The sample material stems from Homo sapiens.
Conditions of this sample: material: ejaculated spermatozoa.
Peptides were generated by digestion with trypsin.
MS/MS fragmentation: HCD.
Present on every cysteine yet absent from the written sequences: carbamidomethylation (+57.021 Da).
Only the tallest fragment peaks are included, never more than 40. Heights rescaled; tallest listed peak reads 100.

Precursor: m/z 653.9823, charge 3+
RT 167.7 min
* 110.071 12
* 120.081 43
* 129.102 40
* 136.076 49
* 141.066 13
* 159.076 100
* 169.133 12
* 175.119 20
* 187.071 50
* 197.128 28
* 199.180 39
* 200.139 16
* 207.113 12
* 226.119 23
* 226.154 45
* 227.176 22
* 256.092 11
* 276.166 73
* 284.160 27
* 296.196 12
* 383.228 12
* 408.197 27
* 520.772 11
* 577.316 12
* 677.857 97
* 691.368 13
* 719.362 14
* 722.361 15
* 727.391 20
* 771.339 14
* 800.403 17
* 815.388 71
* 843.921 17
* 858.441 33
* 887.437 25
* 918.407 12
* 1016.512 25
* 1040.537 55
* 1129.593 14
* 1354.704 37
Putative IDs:
1) DASSSMLDLPKPPTEDTR [0.99]
PTMs: none; Formula: C81H134N22O32S; Monoisotopic mass: 1958.9255 Da; Intensity explained: 46%
Labelled peaks: 159.076 [a(2)], 276.166 [y(2)], 815.388 [y(7)], 1040.537 [y(9)], 187.071 [b(2)], 226.154 [internal PK], 408.197 [y(7)^2], 887.437 [y(16)^2], 175.119 [y(1)], 843.921 [y(15)^2], 800.403 [y(14)^2], 691.368 [y(12)^2], 577.316 [y(10)^2], 256.092 [b(3)-H2O], 520.772 [y(9)^2]